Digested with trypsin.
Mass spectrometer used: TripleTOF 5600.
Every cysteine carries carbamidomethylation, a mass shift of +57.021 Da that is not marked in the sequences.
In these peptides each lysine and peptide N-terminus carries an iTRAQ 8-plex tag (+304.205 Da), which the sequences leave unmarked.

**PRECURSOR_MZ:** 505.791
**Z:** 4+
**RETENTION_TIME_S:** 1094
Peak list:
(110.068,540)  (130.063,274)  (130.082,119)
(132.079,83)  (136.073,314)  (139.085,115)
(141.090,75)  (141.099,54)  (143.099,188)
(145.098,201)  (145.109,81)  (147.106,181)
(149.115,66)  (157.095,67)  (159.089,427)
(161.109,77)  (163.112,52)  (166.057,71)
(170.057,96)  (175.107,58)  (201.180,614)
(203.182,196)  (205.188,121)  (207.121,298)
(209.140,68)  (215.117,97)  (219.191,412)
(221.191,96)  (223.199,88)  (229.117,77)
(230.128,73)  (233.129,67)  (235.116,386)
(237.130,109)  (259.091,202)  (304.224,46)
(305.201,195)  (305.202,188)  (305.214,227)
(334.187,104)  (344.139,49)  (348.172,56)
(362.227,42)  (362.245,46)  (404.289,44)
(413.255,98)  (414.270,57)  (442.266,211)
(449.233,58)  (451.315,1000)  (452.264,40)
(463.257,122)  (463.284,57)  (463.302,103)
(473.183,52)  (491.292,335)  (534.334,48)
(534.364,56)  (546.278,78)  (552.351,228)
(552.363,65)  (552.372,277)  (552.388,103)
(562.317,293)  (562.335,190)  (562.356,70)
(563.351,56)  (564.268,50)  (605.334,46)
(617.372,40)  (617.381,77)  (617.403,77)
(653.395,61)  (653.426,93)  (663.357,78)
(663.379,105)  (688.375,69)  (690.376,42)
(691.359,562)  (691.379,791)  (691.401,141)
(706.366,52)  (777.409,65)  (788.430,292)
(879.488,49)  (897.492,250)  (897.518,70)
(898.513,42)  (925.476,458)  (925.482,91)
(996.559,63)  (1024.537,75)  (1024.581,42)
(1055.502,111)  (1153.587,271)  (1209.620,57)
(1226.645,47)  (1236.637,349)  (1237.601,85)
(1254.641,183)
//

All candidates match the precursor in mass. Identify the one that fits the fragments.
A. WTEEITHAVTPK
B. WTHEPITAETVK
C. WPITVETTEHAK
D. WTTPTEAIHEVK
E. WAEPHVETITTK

Chosen: E (WAEPHVETITTK). Tally of matched b and y ions: 2 for A, 2 for B, 2 for C, 2 for D and 11 for E.

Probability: 0.99
Peaks accounted for:
110.068,Imm-H
305.214,tag ion
334.187,int(PHV)
451.315,y1
463.302,a1
491.292,b1
534.334,a2
534.364,y2-H2O
552.363,y2
562.335,b2
653.426,y3
663.379,a3
691.379,b3
788.430,b4
897.492,a5
925.482,b5
996.559,a6
1024.537,b6
1153.587,b7
1226.645,a8
1236.637,b8-H2O
1254.641,b8